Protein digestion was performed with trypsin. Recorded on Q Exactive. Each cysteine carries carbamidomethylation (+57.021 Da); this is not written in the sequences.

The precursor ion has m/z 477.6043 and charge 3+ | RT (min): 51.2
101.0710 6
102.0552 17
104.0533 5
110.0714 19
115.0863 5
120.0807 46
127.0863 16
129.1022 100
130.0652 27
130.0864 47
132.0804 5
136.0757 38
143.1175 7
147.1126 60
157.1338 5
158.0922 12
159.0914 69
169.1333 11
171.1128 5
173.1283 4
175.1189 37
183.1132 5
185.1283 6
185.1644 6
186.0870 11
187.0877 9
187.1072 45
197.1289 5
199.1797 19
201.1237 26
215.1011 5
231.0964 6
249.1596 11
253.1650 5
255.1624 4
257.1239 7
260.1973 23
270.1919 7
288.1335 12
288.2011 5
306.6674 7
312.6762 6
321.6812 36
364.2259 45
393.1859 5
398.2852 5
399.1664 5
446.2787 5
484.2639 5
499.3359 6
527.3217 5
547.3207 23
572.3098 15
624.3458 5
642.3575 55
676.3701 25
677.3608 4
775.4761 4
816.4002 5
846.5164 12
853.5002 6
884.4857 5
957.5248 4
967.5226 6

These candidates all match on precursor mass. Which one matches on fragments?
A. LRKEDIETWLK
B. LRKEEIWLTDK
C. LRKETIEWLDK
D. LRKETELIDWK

A
Series b and y, matched ions: 11 for A, 4 for B, 4 for C and 4 for D.

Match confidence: very high, 99%
Fragment assignments:
  147.11 y1
  260.20 y2
  446.28 y3
  547.32 y4
  676.37 y5
  270.19 b2
  398.29 b3
  527.32 b4
  642.36 b5
  321.68 b5++
  884.49 b7
  129.10 y1-H2O
  130.09 y1-NH3
  572.31 y9-H2O++
  253.17 b2-NH3
  127.09 b2-NH3++
  255.16 b4-H2O++
  624.35 b5-H2O
  312.68 b5-H2O++
  967.52 b8-H2O
  484.26 b8-H2O++
  499.34 a4
  231.10 internal ET
  288.13 internal TW
  102.06 imm(E)
  159.09 imm(W)